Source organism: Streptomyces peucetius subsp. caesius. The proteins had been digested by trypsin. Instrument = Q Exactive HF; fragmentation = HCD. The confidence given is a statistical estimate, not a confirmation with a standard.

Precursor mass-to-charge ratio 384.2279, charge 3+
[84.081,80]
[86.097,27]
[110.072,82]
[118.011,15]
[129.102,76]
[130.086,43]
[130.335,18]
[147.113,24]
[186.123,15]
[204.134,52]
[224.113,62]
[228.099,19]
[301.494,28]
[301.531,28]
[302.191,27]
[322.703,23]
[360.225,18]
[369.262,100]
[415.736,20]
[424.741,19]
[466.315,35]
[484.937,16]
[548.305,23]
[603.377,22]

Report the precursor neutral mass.
The expression (m/z − 1.00728) × 3 evaluates to 1149.662 Da.

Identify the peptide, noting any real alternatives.
RVLPHSTGVGK (prob. 0.99)

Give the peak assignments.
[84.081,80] imm. K-NH3
[86.097,27] imm. L/I
[110.072,82] imm. H
[118.011,15] ?
[129.102,76] y1-H2O
[130.086,43] y1-NH3
[130.335,18] ?
[147.113,24] y1
[186.123,15] y2-H2O
[204.134,52] y2
[224.113,62] ?
[228.099,19] ?
[301.494,28] ?
[301.531,28] ?
[302.191,27] b5 2+
[322.703,23] ?
[360.225,18] y4
[369.262,100] b3
[415.736,20] b8-H2O 2+
[424.741,19] b8 2+
[466.315,35] b4
[484.937,16] ?
[548.305,23] y6
[603.377,22] b5

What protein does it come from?
IclR family transcriptional regulator (OGH68_30625, A0ABY6IHK0), residues 144 to 154.

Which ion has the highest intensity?
m/z 369.262 represents b3, namely the first 3 residues (RVL), charge 1+.

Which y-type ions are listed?
y1, y2, y4 and y6.

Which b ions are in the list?
b3, b4, b5 and b8.